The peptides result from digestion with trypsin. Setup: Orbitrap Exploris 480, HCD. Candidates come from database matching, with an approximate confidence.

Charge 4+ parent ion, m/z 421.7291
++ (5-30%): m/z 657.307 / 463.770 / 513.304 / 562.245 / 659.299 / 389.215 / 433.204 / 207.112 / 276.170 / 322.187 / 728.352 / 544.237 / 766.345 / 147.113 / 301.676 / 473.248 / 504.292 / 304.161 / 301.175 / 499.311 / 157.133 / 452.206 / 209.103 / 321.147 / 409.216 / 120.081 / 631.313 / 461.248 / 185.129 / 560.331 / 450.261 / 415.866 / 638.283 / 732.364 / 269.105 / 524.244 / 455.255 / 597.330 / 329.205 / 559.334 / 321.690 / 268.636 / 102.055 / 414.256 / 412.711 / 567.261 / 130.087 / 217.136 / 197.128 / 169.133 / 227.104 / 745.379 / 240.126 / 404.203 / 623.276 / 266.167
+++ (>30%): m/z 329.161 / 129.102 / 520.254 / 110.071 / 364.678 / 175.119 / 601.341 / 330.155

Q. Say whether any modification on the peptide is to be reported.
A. No modifications to list.

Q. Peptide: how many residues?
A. Peptide length = 14 residues.

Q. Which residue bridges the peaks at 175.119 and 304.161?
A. With a residue mass of 129.043, glutamate (E) matches the gap of 129.042.

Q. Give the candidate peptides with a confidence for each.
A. KKEIKPSDVPEEER [0.99]

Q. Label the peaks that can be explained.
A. 102.055 (immonium E) | 129.102 (b(2)^2) | 175.119 (y(1)) | 304.161 (y(2)) | 321.147 (y(5)-H2O^2) | 330.155 (y(5)^2) | 433.204 (y(3)) | 455.255 (b(8)-NH3^2) | 463.770 (b(8)^2) | 504.292 (b(9)-H2O^2) | 513.304 (b(9)^2) | 544.237 (y(4)-H2O) | 562.245 (y(4)) | 659.299 (y(5))

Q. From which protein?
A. succinate dehydrogenase (Amuc_0985, B2UQS9), residues 315 to 328.

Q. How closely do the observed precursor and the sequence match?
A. The error is +2.0 ppm, given a calculated m/z of 421.7283.